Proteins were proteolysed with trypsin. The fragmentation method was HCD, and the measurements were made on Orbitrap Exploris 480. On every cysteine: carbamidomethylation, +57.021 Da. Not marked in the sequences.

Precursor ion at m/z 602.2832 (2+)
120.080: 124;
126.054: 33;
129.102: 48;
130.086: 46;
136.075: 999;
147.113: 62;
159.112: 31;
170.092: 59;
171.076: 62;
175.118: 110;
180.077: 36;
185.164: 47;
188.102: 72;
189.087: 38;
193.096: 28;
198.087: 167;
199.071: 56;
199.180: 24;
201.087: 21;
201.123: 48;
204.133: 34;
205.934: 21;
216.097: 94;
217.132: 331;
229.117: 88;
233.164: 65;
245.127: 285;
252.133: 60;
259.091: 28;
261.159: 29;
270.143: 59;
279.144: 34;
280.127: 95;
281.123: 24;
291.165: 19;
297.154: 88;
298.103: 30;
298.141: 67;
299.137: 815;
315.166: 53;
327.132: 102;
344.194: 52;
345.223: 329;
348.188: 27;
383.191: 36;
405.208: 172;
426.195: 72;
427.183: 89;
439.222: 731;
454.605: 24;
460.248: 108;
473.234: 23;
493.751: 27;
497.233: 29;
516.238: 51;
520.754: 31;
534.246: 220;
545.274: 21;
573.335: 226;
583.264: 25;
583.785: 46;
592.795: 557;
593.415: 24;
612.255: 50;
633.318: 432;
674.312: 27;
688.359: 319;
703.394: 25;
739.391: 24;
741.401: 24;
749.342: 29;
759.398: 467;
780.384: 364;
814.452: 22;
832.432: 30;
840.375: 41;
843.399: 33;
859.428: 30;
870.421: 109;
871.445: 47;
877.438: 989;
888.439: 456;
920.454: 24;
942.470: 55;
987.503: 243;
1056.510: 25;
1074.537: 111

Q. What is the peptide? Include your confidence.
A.
1. YYPFVEGGSGK, high, 90%

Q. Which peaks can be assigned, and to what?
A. 120.080 immonium F; 129.102 y1-H2O; 130.086 y1-NH3; 136.075 immonium Y; 147.113 y1; 201.123 int(VE-CO); 204.133 y2; 217.132 int(PF-CO); 229.117 int(VE); 245.127 int(PF); 291.165 y3; 299.137 a2; 327.132 b2; 344.194 int(PFV); 348.188 y4; 405.208 y5; 439.222 y9++; 473.234 int(PFVE); 516.238 y6-H2O; 520.754 y10++; 534.246 y6; 633.318 y7; 780.384 y8; 859.428 y9-H2O; 877.438 y9

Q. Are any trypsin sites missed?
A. None.

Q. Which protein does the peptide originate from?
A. Ubiquitin carboxyl-terminal hydrolase 7 (math-33, Q7JKC3), residues 951 to 961.

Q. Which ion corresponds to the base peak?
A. m/z: 136.075 | Ion: immonium Y | Description: the immonium ion of tyrosine